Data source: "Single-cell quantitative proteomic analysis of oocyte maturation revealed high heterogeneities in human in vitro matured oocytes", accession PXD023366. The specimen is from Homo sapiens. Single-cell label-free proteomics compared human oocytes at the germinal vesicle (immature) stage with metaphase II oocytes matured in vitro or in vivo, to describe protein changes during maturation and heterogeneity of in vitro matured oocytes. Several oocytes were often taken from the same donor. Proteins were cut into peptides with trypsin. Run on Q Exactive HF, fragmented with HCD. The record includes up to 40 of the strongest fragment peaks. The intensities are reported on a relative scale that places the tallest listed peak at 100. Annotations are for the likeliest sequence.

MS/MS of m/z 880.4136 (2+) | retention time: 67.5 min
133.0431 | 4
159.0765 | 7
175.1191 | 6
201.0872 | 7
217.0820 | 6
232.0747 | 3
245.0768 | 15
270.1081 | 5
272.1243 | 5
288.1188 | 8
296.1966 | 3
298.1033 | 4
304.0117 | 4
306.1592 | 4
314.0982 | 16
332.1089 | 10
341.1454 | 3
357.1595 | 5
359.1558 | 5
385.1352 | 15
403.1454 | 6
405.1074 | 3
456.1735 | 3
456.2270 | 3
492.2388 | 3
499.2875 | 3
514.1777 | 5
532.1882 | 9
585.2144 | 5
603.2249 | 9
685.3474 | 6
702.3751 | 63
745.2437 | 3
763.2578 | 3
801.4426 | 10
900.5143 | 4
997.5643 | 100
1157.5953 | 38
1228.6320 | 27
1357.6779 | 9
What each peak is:
mz,ion
133.0431,imm C(cam)
159.0765,int SA
175.1191,y1
201.0872,int AE
217.0820,a2
232.0747,int AC(+57.02)
245.0768,b2
270.1081,int ESA-18
272.1243,int AEA
288.1188,int ESA
296.1966,int PVV
306.1592,y2
314.0982,b3-18
332.1089,b3
357.1595,int C(+57.02)PV
359.1558,int SAEA
385.1352,b4-18
403.1454,b4
456.2270,int C(+57.02)PVV
492.2388,y3
499.2875,y8^2
514.1777,b5-18
532.1882,b5
585.2144,b6-18
603.2249,b6
685.3474,y5-17
702.3751,y5
745.2437,b7-18
763.2578,b7
801.4426,y6
900.5143,y7
997.5643,y8
1157.5953,y9
1228.6320,y10
1357.6779,y11
Best hit: DESAEAC(+57.02)PVVPLWMR (99%)
Modified residues: carbamidomethylation on C7; Calculated monoisotopic mass: 1758.8069 Da; Precursor error: +3.2 ppm; Matched intensity: 96%; Cleavages seen: 12 of 14; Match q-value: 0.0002; Source protein: NACHT, LRR and PYD domains-containing protein 5 (NLRP5, P59047); Position in protein: 747-761; Residues whose order the peaks leave open: D1-E2, P11-L12